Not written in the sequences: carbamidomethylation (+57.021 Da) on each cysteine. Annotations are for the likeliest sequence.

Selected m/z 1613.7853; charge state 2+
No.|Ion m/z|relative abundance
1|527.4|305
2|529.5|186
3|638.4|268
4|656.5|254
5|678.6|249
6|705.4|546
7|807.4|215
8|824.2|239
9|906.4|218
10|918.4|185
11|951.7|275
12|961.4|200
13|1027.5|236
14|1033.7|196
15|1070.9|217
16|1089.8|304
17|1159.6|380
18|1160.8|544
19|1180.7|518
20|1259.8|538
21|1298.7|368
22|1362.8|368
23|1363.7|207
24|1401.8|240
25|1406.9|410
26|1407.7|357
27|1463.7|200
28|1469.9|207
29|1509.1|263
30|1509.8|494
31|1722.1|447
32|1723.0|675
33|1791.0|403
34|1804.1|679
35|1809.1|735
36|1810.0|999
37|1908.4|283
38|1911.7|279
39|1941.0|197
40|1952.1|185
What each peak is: 705.4 -> y7, 1089.8 -> y11, 1160.8 -> y12, 1259.8 -> y13, 1406.9 -> y14, 1722.1 -> y17, 1809.1 -> y18, 1908.4 -> y19, 906.4 -> b8, 1401.8 -> b13-NH3, 1810.0 -> y18+i
Peptide: NVDVDAYEVGQEVSVDTFVAGDVIDVTGVSK
Assignment confidence: probable
Molecular formula: C140H220N34O53 | Theoretical neutral mass: 3225.5565 Da | Error: -0.1 ppm | Share of listed intensity explained: 37% | Bonds covered: 9 of 30 | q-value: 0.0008

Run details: The sample originates from Staphylococcus aureus subsp. aureus str. Newman. The sample: strain: Newman; material: cells; medium: chemically defined medium without methionine; treatment: methionine addition after methionine deprivation; dose: 10 mM methionine. The digest was prepared with trypsin. Low-resolution MS/MS; allow 0.5 m/z on fragment masses.